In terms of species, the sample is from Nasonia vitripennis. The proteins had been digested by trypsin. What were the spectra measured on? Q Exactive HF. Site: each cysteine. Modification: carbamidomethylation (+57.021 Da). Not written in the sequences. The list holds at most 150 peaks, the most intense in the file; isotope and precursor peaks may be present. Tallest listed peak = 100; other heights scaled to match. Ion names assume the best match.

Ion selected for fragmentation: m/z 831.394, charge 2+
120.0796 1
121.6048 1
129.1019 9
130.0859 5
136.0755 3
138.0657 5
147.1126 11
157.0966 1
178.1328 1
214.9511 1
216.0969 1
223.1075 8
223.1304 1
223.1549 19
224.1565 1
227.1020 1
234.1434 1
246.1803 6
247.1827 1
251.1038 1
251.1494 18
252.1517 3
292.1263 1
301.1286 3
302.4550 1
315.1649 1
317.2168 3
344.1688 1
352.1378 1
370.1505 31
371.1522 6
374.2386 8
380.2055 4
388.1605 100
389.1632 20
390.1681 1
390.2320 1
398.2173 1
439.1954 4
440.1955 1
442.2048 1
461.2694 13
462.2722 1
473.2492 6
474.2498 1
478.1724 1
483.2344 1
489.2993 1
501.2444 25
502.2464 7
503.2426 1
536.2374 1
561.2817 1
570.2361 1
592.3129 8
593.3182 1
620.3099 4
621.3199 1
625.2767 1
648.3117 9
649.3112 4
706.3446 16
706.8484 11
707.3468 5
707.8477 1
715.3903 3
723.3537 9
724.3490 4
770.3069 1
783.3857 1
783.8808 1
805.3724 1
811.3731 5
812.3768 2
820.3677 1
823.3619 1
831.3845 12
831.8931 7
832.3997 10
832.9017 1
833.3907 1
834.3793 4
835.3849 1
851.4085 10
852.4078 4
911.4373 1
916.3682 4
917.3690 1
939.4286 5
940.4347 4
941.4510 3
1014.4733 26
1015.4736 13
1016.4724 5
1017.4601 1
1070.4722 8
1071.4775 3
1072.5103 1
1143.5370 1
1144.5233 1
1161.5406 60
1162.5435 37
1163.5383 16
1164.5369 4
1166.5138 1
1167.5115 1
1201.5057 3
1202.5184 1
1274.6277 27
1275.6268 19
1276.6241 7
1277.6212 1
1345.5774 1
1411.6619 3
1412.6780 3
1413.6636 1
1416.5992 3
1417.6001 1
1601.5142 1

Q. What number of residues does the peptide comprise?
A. Residues: 14.

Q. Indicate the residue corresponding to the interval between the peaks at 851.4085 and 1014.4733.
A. The observed gap, 163.0648, agrees with the residue mass of tyrosine (Y), 163.0633.

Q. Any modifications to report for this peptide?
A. The answer is no.

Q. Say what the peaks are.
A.
immonium F	120.08
y1-H2O	129.10
y1-NH3	130.09
immonium Y	136.08
y1	147.11
int. SGA	216.10
a2	223.11
int. HI-CO	223.15
int. HI-CO 13C	224.16
y2	246.18
y2 13C	247.18
b2	251.10
int. HI	251.15
int. HI 13C	252.15
int. YQ	292.13
int. YH	301.13
int. SGAV	315.16
y3	317.22
b3-H2O	370.15
b3-H2O 13C	371.15
y4	374.24
b3	388.16
b3 13C	389.16
b3 13C2	390.17
int. HIF	398.22
int. FYQ	439.20
int. FYQ 13C	440.20
y5	461.27
y5 13C	462.27
a4	473.25
a4 13C	474.25
b4-H2O	483.23
b4	501.24
b4 13C	502.25
int. YHIF	561.28
int. FYQM	570.24
y6	592.31
y6 13C	593.32
b5	648.31
b5 13C	649.31
y12++	706.34
y12++ 13C	706.85
y12++ 13C2	707.35
y12++ 13C3	707.85
y7	723.35
b6	811.37
b6 13C	812.38
y8-H2O	833.39
y8-NH3	834.38
y8-NH3 13C	835.38
y8	851.41
y8 13C	852.41
a7	911.44
b7	939.43
b7 13C	940.43
y9	1014.47
y9 13C	1015.47
y9 13C2	1016.47
b8	1070.47
b8 13C	1071.48
y10-H2O	1143.54
y10-NH3	1144.52
y10	1161.54
y10 13C	1162.54
y10 13C2	1163.54
y10 13C3	1164.54
b9	1201.51
b9 13C	1202.52
y11	1274.63
y11 13C	1275.63
y11 13C2	1276.62
y11 13C3	1277.62
b11	1345.58
b12	1416.60
b12 13C	1417.60

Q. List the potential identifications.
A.
  SYHIFYQMMSGAVK [0.99]

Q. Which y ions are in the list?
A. y1, y2, y3, y4, y5, y6, y7, y8, y9, y10, y11 and y12.

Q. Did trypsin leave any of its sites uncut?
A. There are none.

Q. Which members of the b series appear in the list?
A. b2, b3, b4, b5, b6, b7, b8, b9, b11 and b12.